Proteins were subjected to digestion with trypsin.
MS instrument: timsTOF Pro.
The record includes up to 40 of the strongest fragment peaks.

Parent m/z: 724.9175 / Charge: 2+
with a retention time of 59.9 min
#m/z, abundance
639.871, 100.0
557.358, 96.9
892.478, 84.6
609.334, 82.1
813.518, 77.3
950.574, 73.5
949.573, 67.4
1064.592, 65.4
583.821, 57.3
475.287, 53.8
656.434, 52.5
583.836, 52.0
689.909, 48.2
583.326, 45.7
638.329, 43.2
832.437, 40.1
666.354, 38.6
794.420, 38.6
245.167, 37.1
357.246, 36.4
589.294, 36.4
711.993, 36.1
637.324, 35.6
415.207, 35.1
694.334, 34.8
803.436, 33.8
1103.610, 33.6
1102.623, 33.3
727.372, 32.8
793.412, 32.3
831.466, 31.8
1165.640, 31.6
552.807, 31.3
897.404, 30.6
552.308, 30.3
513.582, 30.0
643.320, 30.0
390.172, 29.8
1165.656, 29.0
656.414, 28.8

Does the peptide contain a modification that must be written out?
None.

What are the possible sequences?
{"AVITDHGVVPLLSK": 0.99}

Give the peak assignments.
ion	m/z
y5+	557.358
y6+	656.434
y9+	949.573
y9++	475.287
y10+	1064.592
y11+	1165.656
y11++	583.326
y12++	639.871
b6+	637.324
b7+	694.334
b8+	793.412
b9+	892.478
b11+	1102.623
a7+	666.354
y9+ iso1	950.574